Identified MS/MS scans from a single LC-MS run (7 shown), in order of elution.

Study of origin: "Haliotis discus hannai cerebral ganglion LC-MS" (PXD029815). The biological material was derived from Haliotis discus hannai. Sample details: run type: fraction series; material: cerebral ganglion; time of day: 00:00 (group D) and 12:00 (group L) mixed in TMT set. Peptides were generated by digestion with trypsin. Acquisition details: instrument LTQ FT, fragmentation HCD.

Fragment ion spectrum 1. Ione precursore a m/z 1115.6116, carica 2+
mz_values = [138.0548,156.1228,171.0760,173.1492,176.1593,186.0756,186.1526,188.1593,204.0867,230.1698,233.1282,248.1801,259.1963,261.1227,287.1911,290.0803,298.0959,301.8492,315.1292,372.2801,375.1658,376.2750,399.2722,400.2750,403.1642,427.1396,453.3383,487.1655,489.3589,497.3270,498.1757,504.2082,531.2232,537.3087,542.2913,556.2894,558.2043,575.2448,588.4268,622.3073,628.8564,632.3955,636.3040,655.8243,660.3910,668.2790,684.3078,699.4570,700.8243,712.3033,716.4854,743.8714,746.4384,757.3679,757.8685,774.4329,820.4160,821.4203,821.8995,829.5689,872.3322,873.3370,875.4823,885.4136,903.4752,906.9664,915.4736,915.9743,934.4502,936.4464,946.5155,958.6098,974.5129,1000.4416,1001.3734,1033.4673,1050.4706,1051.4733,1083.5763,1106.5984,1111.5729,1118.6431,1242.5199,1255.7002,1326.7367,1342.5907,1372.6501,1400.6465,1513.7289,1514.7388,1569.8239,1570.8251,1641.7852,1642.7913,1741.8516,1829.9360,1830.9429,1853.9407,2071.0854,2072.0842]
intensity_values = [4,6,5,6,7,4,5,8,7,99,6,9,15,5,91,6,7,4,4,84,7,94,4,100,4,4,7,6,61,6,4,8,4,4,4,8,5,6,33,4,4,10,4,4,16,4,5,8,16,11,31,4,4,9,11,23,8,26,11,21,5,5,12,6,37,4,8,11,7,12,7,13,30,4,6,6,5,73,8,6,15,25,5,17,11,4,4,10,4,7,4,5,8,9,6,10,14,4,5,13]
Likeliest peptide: (+229.16)-GLPYNEAHC(+57.02)EIQVLK(+229.16) selected as M+1
Match confidence: 99%
Next best: none in contention
Mods: a TMT 6/10/11-plex tag on the N-terminus, carbamidomethylation on C9 and a TMT 6/10/11-plex tag on K15; Protein match: Hemocyanin type 2 (A0A7R6MNQ8)
Fragment annotation: 230.1698 is cleaved tag; 233.1282 is int PY-CO; 259.1963 is a1+; 261.1227 is int PY; 287.1911 is b1+; 290.0803 is int C(+57.02)E; 298.0959 is int HC(+57.02); 315.1292 is int NEA; 372.2801 is a2+; 375.1658 is int PYN; 376.2750 is y1+; 400.2750 is b2+; 403.1642 is int C(+57.02)EI; 427.1396 is int HC(+57.02)E; 489.3589 is y2+; 497.3270 is b3+; 498.1757 is int EAHC(+57.02); 504.2082 is int PYNE; 531.2232 is int C(+57.02)EIQ; 556.2894 is b8++; 575.2448 is int PYNEA; 588.4268 is y3+; 632.3955 is a4+; 636.3040 is b9++; 660.3910 is b4+; 699.4570 is y4-NH3+; 700.8243 is b10++; 712.3033 is int PYNEAH; 716.4854 is y4+; 746.4384 is a5+; 757.3679 is b11++; 757.8685 is b11++ isotope; 774.4329 is b5+; 829.5689 is y5+; 875.4823 is a6+; 903.4752 is b6+; 906.9664 is y13-NH3++; 915.4736 is y13++; 915.9743 is y13++ isotope; 946.5155 is a7+; 958.6098 is y6+; 974.5129 is b7+; 1083.5763 is a8+; 1106.5984 is p-NH3++; 1111.5729 is b8+; 1118.6431 is y7+; 1255.7002 is y8+; 1326.7367 is y9+; 1372.6501 is a10+; 1400.6465 is b10+; 1513.7289 is b11+; 1514.7388 is b11+ isotope; 1569.8239 is y11+; 1570.8251 is y11+ isotope; 1641.7852 is b12+; 1642.7913 is b12+ isotope; 1829.9360 is y13+; 1830.9429 is y13+ isotope; 1853.9407 is b14+

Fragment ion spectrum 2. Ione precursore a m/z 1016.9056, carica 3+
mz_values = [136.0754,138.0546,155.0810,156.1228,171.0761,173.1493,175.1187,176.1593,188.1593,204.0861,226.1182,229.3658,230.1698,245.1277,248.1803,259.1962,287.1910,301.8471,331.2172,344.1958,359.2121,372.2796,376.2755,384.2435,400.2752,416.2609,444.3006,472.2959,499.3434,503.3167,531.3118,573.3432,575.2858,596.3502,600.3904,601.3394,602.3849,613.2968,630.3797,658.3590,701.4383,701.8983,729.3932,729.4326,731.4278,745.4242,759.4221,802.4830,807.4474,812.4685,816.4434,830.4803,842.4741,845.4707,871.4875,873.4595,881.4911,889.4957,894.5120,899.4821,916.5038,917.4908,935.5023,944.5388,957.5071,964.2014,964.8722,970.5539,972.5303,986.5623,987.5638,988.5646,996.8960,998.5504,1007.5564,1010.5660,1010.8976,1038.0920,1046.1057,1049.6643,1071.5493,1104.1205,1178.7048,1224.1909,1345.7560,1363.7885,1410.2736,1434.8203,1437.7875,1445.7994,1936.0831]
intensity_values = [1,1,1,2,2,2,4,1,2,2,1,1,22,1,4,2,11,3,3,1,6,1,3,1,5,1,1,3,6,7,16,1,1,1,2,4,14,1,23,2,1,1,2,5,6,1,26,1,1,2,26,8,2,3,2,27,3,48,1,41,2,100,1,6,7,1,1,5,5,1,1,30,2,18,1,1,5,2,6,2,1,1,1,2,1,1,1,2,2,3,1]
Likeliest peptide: (+229.16)-ELEGALDNANK(+229.16)ANAEYLK(+229.16)QIR selected as M+1
Match confidence: 90%
Next best: none in contention
Mods: a TMT 6/10/11-plex tag on the N-terminus, a TMT 6/10/11-plex tag on K11 and a TMT 6/10/11-plex tag on K18; Protein match: Paramyosin (A0A286QYA2)
Fragment annotation: 136.0754 is immonium Y; 175.1187 is y1+; 230.1698 is cleaved tag; 331.2172 is a1+; 359.2121 is b1+; 416.2609 is y3+; 444.3006 is a2+; 472.2959 is b2+; 573.3432 is a3+; 601.3394 is b3+; 658.3590 is b4+; 729.3932 is b5+; 807.4474 is b11++; 842.4741 is b6+; 935.5023 is b14++; 957.5071 is b7+; 1010.5660 is p-H2O+++; 1010.8976 is p-NH3+++; 1046.1057 is y14++; 1049.6643 is y6+; 1071.5493 is b8+; 1178.7048 is y7+; 1224.1909 is y18++; 1363.7885 is y9+; 1434.8203 is y10+

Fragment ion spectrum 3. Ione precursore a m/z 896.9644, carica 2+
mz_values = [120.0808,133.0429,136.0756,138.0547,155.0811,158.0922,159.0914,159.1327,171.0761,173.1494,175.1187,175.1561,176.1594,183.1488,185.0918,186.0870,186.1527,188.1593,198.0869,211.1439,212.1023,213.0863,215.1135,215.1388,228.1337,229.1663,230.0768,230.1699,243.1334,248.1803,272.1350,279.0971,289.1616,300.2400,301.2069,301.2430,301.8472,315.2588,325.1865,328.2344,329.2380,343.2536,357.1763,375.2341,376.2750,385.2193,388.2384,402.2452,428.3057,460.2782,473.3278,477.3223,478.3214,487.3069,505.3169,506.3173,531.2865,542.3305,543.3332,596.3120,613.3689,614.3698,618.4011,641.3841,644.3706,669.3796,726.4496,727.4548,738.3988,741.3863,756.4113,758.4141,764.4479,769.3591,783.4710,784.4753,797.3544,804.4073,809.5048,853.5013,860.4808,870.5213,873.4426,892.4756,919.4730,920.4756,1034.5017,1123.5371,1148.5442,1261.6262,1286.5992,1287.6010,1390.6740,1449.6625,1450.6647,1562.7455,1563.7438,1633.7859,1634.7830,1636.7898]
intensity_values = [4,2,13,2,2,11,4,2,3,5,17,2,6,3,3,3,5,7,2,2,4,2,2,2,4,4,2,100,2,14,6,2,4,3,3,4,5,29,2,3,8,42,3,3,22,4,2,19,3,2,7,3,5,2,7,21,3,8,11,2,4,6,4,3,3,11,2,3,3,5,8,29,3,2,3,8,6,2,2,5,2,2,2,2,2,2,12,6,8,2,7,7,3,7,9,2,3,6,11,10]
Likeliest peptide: (+229.16)-LYYSYDNLELGGR selected as M+1
Match confidence: 99%
Next best: none in contention
Mods: a TMT 6/10/11-plex tag on the N-terminus; Protein match: Hemocyanin type 2 (A0A7R6MNQ8)
Fragment annotation: 136.0756 is immonium Y; 158.0922 is y1-NH3+; 175.1187 is y1+; 215.1135 is y2-NH3+; 215.1388 is int LE-CO; 228.1337 is int NL; 230.0768 is int DN; 230.1699 is cleaved tag; 243.1334 is int LE; 272.1350 is y3-NH3+; 279.0971 is int YD; 289.1616 is y3+; 315.2588 is a1+; 343.2536 is b1+; 357.1763 is int NLE; 385.2193 is y4-NH3+; 402.2452 is y4+; 478.3214 is a2+; 506.3173 is b2+; 531.2865 is y5+; 641.3841 is a3+; 644.3706 is y6+; 669.3796 is b3+; 738.3988 is b4-H2O+; 741.3863 is y7-NH3+; 756.4113 is b4+; 758.4141 is y7+; 873.4426 is y8+; 919.4730 is b5+; 920.4756 is b5+ isotope; 1034.5017 is b6+; 1123.5371 is y10+; 1148.5442 is b7+; 1261.6262 is b8+; 1286.5992 is y11+; 1287.6010 is y11+ isotope; 1390.6740 is b9+; 1449.6625 is y12+; 1450.6647 is y12+ isotope

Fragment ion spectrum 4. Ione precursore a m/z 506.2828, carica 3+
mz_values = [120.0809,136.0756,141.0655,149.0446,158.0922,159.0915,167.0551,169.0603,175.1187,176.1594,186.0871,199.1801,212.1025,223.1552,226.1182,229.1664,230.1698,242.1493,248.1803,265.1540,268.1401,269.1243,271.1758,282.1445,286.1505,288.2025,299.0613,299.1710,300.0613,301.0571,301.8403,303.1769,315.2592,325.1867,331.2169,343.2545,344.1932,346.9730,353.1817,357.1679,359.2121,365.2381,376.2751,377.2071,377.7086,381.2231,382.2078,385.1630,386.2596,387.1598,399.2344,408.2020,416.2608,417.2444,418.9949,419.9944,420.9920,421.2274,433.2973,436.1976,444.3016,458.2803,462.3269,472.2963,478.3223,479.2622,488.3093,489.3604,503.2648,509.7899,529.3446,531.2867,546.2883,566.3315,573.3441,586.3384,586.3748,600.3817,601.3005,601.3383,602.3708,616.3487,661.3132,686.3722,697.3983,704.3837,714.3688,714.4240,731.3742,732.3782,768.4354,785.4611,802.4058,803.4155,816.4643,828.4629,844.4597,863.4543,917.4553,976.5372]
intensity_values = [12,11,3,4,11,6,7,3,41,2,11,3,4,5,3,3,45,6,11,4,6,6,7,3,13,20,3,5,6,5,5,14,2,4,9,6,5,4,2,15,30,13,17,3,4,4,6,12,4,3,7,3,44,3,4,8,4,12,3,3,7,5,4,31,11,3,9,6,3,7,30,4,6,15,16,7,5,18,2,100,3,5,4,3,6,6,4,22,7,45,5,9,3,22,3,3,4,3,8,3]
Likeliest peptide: (+229.16)-TLENENGILQR selected as M+1
Match confidence: 98%
Next best: none in contention
Mods: a TMT 6/10/11-plex tag on the N-terminus; Protein match: Paramyosin (A0A286QYA2)
Fragment annotation: 158.0922 is y1-NH3+; 175.1187 is y1+; 230.1698 is cleaved tag; 286.1505 is y2-NH3+; 303.1769 is y2+; 331.2169 is b1+; 399.2344 is y3-NH3+; 416.2608 is y3+; 444.3016 is b2+; 529.3446 is y4+; 573.3441 is b3+

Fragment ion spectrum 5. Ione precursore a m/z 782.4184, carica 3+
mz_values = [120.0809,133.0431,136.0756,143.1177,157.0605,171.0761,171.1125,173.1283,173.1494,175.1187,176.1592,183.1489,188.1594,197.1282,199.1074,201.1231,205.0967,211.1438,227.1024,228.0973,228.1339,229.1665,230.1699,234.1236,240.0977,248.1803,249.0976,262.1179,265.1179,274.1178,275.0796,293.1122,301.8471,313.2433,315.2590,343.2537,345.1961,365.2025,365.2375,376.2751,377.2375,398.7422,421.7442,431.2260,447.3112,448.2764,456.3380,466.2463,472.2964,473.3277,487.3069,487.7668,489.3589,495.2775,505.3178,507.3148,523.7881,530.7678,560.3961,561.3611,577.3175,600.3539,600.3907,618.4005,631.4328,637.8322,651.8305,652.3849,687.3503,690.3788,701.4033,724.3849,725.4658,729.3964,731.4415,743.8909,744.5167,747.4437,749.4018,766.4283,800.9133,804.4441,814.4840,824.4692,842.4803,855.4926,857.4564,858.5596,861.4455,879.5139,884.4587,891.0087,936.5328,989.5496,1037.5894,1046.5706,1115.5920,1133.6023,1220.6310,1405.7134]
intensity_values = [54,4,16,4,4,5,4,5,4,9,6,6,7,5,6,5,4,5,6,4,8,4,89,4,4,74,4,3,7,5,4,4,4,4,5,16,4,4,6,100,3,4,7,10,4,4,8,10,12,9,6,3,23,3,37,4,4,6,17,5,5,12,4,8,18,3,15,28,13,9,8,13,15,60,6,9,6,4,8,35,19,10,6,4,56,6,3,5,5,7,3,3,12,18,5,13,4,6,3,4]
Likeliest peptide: (+229.16)-LEQELFGSSSTGINFEK(+229.16) selected as M+1
Match confidence: 99%
Next best: none in contention
Mods: a TMT 6/10/11-plex tag on the N-terminus and a TMT 6/10/11-plex tag on K17; Protein match: RNA helicase (PL10, A0AAU7PER0)
Fragment annotation: 120.0809 is immonium F; 143.1177 is int GI-CO; 171.1125 is int GI; 205.0967 is int FG; 228.1339 is int IN; 230.1699 is cleaved tag; 234.1236 is int NF-CO; 262.1179 is int NF; 315.2590 is a1+; 343.2537 is b1+; 376.2751 is y1+; 472.2964 is b2+; 487.3069 is y2-H2O+; 505.3178 is y2+; 600.3539 is b3+; 652.3849 is y3+; 701.4033 is a4+; 729.3964 is b4+; 749.4018 is y4-NH3+; 766.4283 is y4+; 814.4840 is a5+; 824.4692 is b5-H2O+; 842.4803 is b5+; 879.5139 is y5+; 936.5328 is y6+; 989.5496 is b6+; 1037.5894 is y7+; 1046.5706 is b7+; 1115.5920 is b8-H2O+; 1133.6023 is b8+; 1220.6310 is b9+

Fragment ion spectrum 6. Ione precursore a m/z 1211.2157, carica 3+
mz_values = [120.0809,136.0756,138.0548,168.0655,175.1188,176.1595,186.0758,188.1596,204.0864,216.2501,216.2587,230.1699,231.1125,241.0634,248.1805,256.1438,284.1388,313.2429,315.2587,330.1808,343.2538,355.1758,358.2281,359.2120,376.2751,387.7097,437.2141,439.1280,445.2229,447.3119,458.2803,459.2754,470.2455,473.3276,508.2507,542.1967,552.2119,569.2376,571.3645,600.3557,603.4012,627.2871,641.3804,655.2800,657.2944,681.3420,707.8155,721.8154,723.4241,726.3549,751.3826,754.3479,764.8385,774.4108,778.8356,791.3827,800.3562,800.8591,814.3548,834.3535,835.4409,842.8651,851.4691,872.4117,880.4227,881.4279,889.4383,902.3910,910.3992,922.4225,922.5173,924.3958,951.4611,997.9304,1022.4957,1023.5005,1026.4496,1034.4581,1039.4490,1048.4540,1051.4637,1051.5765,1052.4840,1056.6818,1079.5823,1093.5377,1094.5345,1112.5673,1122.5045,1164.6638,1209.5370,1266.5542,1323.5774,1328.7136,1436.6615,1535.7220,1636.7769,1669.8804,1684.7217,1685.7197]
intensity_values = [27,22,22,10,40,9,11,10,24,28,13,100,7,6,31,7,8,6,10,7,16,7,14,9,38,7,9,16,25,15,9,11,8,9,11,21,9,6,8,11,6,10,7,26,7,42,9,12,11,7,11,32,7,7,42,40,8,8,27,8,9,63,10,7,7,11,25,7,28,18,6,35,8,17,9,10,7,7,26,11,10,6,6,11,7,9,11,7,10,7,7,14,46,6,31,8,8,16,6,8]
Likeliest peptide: (+229.16)-IC(+57.02)RDDYTC(+57.02)ENAGYFTVLGGSAEMPWAFDR selected as M+1
Match confidence: 99%
Next best: none in contention
Mods: a TMT 6/10/11-plex tag on the N-terminus, carbamidomethylation on C2 and carbamidomethylation on C8; Protein match: Hemocyanin type 1 (A0A7R6RYX0)
Fragment annotation: 120.0809 is immonium F; 136.0756 is immonium Y; 175.1188 is y1+; 230.1699 is cleaved tag; 256.1438 is int PW-CO; 284.1388 is int PW; 315.2587 is a1+; 343.2538 is b1+; 355.1758 is int PWA; 387.7097 is b4++; 437.2141 is y3+; 445.2229 is b5++; 508.2507 is y4+; 641.3804 is b3-H2O+; 657.2944 is b8++; 721.8154 is b9++; 774.4108 is b4+; 778.8356 is b10++; 791.3827 is y6+; 814.3548 is b11++; 834.3535 is b12-NH3++; 842.8651 is b12++; 872.4117 is b5-NH3+; 889.4383 is b5+; 922.4225 is y7+; 924.3958 is b13++; 997.9304 is b14++; 1039.4490 is b15-H2O++; 1048.4540 is b15++; 1051.4637 is y8+; 1122.5045 is y9+; 1209.5370 is y10+; 1266.5542 is y11+; 1323.5774 is y12+; 1436.6615 is y13+; 1535.7220 is y14+; 1636.7769 is y15+; 1684.7217 is b12+; 1685.7197 is b12+ isotope

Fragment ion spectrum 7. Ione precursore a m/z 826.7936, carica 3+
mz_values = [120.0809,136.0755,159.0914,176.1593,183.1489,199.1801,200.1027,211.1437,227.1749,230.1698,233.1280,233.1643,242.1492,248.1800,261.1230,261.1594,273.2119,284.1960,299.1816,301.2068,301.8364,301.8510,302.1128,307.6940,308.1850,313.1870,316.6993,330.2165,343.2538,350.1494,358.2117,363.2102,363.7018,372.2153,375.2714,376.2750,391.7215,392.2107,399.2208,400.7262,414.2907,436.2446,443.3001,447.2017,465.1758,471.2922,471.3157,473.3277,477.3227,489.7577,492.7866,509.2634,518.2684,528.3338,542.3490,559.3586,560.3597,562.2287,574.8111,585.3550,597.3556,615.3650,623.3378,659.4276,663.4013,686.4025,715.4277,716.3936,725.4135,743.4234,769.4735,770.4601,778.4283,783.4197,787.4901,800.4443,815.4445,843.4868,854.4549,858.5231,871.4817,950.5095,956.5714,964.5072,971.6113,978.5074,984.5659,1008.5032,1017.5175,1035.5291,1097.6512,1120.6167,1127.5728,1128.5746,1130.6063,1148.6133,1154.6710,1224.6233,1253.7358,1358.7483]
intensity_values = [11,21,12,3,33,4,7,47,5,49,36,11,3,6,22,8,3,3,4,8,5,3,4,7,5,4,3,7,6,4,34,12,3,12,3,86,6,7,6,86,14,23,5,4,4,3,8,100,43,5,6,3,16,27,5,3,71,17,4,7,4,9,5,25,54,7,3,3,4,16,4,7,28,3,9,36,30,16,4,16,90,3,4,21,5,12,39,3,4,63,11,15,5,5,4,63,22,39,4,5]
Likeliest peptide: (+229.16)-ALNSQGALLGVPYWDWTK(+229.16) selected as M+1
Match confidence: 99%
Next best: none in contention
Mods: a TMT 6/10/11-plex tag on the N-terminus and a TMT 6/10/11-plex tag on K18; Protein match: Hemocyanin type 2 (A0A7R6MNQ8)
Fragment annotation: 136.0755 is immonium Y; 159.0914 is immonium W; 230.1698 is cleaved tag; 242.1492 is int GAL; 273.2119 is a1+; 284.1960 is int LLG; 301.2068 is b1+; 376.2750 is y1+; 414.2907 is b2+; 447.2017 is int PYW; 465.1758 is int YWD; 477.3227 is y2+; 528.3338 is b3+; 562.2287 is int PYWD; 597.3556 is b4-H2O+; 615.3650 is b4+; 663.4013 is y3+; 715.4277 is a5+; 725.4135 is b5-H2O+; 743.4234 is b5+; 778.4283 is y4+; 783.4197 is b6-NH3+; 800.4443 is b6+; 843.4868 is a7+; 854.4549 is b7-NH3+; 871.4817 is b7+; 956.5714 is a8+; 964.5072 is y5+; 984.5659 is b8+; 1097.6512 is b9+; 1127.5728 is y6+; 1128.5746 is y6+ isotope; 1154.6710 is b10+; 1224.6233 is y7+; 1253.7358 is b11+